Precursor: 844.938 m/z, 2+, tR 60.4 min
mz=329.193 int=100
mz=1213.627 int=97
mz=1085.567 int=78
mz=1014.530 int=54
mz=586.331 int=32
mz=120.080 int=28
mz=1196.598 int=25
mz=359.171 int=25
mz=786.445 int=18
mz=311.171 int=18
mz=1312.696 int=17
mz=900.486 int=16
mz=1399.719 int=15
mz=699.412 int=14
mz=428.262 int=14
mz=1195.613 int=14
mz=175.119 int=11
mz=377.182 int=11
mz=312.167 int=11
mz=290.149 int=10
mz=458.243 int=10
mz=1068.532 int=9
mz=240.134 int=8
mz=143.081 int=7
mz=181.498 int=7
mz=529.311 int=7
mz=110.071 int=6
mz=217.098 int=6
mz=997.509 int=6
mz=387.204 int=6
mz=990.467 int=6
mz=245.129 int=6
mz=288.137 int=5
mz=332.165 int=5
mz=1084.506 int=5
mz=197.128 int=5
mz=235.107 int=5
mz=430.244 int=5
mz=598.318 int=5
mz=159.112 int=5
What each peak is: 175.119 = y1, 329.193 = y3, 428.262 = y4, 529.311 = y5, 586.331 = y6, 699.412 = y7, 786.445 = y8, 900.486 = y9, 1014.530 = y10, 1085.567 = y11, 1213.627 = y12, 1312.696 = y13, 1399.719 = y14, 143.081 = b2, 290.149 = b3, 377.182 = b4, 990.467 = b10, 312.167 = y3-17, 997.509 = y10-17, 1068.532 = y11-17, 1195.613 = y12-18, 1196.598 = y12-17, 598.318 = y12-18^2, 359.171 = b4-18, 458.243 = b5-18, 197.128 = internal-VP, 217.098 = internal-FS-18, 235.107 = internal-FS, 120.080 = F immonium
Peptide: AAFSVQANNSLGTVPGR, probability 99%
Modified residues: none; Formula: C72H117N23O24; Bonds covered: 14 of 16; From protein: Bacterial alpha-2-macroglobulin MG10 domain-containing protein (TGME49_288000, S8EWM8); Position in protein: 228-244; Measured neutral mass: 1687.861 Da; Order not fixed by the main ion series: P15-G16

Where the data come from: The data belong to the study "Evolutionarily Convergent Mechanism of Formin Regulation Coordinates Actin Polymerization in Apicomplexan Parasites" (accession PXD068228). Species: Toxoplasma gondii ME49. The sample: strain: ME49; extract: in-gel tryptic digest. The protein sample was treated with trypsin for digestion. MS instrument: Orbitrap Eclipse.